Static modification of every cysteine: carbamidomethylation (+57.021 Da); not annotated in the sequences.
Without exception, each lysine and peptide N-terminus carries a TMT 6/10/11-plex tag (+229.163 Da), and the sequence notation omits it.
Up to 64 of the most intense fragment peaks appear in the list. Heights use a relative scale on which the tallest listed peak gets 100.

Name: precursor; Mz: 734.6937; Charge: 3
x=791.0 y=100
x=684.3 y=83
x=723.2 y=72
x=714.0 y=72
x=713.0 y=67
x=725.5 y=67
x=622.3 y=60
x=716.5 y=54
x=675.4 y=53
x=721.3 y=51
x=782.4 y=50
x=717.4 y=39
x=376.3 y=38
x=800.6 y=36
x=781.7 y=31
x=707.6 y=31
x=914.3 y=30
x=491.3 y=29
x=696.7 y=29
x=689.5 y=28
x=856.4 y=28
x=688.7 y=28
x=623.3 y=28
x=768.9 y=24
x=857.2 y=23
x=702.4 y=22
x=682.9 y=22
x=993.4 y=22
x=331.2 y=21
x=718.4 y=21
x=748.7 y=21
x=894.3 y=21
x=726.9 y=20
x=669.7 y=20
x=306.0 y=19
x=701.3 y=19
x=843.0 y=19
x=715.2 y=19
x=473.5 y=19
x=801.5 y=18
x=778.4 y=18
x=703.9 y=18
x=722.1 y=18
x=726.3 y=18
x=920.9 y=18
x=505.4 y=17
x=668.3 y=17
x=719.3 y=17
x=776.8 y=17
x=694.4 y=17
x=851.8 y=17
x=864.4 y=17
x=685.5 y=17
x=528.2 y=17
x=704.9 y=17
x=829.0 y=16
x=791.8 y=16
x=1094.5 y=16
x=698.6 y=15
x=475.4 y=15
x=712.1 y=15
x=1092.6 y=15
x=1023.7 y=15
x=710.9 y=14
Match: SDSSLETMENTGVMDK (highly likely)
Mods: only the fixed ones
Formula: C84[13C]8H154N20[15N]2O35S2
Theoretical neutral mass: 2201.0597 Da
Precursor mass error: -0.2 ppm
Protein match: Phosphatidylinositide phosphatase SAC2 (INPP5F, Q9Y2H2)
Protein's organism: Homo sapiens
Precursor neutral mass: 2201.059 Da
Peak annotations: b13++ (791.0), b11++ (713.0), y3 (622.3), y4 (721.3), y1 (376.3), y2 (491.3), b14++ (856.4), y3 iso1 (623.3), y7 (993.4), b5-H2O (701.3), y5 (778.4), y4 iso1 (722.1)

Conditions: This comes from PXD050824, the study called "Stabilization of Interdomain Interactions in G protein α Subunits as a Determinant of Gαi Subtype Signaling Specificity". This sample is of Homo sapiens origin. Enzyme used for proteolysis: trypsin. Instrument: Orbitrap Fusion, CID. Expect fragment mass errors of up to 0.5 m/z.